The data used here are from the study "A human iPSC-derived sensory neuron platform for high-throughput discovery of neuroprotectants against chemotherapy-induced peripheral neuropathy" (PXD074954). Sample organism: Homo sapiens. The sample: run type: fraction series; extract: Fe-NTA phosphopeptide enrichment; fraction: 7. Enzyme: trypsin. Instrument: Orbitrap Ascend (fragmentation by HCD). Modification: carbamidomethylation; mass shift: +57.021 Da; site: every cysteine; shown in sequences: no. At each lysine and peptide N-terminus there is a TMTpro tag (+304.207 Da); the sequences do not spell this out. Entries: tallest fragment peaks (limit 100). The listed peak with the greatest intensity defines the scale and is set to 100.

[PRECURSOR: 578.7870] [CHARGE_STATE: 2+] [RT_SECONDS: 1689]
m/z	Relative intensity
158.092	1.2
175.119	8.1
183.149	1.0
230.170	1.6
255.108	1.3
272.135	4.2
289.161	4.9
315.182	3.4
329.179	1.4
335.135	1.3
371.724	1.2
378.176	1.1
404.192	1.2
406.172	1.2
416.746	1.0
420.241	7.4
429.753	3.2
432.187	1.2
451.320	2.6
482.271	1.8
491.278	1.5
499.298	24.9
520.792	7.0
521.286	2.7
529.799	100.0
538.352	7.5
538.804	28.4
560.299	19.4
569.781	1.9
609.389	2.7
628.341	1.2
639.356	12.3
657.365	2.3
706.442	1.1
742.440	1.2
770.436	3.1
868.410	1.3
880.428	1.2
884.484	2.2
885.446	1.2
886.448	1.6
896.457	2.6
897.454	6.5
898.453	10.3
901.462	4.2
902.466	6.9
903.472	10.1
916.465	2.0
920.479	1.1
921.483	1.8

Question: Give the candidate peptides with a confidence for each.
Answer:
- DAS[Phospho]PINR: very strong

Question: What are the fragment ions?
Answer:
158.092	y(1)-NH3
175.119	y(1)
272.135	y(2)-NH3
289.161	y(2)
420.241	b(1)
482.271	y(4)-NH3
491.278	b(2)
499.298	y(4)
529.799	parent-H3PO4++
560.299	b(3)-H3PO4
569.781	parent-H2O++
639.356	y(6)-H3PO4
770.436	b(5)-H3PO4
868.410	b(5)
884.484	b(6)-H3PO4

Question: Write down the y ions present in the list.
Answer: y1, y2 and y4.

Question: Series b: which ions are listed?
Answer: b1, b2 and b5.

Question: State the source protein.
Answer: Serine/threonine-protein kinase PRP4 homolog (PRP4K, Q13523), residues 429 to 435.

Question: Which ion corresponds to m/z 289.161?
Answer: mz=289.161; ion=y(2); description=the last 2 residues (NR), charge 1+